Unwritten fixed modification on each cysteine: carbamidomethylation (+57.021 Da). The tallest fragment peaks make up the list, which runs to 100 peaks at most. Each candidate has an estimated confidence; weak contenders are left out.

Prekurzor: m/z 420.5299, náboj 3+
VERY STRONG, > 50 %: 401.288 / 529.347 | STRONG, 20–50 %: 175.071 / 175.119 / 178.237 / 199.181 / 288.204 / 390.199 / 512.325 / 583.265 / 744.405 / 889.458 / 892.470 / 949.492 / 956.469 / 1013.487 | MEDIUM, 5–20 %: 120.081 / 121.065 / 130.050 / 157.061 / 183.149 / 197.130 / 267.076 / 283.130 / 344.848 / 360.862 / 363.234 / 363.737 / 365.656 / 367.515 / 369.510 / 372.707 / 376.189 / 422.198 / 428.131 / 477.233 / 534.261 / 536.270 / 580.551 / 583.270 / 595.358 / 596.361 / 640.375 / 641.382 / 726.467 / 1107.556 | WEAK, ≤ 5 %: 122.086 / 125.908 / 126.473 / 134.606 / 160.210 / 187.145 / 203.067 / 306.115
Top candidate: MSSDYM[+15.9949]QLLR
Confidence: very likely
Other candidates: M[+15.9949]SSDYMQLLR (long shot)
Localization is not certain.
Protein match: Uncharacterized protein LOC118265073 (LOC118265073, A0A9R0CYG5) | Residues: 280-289 | Organism: Spodoptera frugiperda | Precursor neutral mass: 1258.568 Da
Ions assigned for the leading candidate:
175.119,y1
288.204,y2
306.115,b3
401.288,y3
512.325,y4-NH3
529.347,y4

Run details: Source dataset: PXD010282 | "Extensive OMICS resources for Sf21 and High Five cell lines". The study's record names Spodoptera frugiperda and Trichoplusia ni. Sample conditions: strain: High Five; material: cells; extract: tryptic peptides, high pH reversed-phase prefractionated; method: MaxQuant Andromeda peak list, HCD FTMS. Protease used: trypsin. Processing: isotope clusters collapsed and converted to charge 1; other peaks left as measured.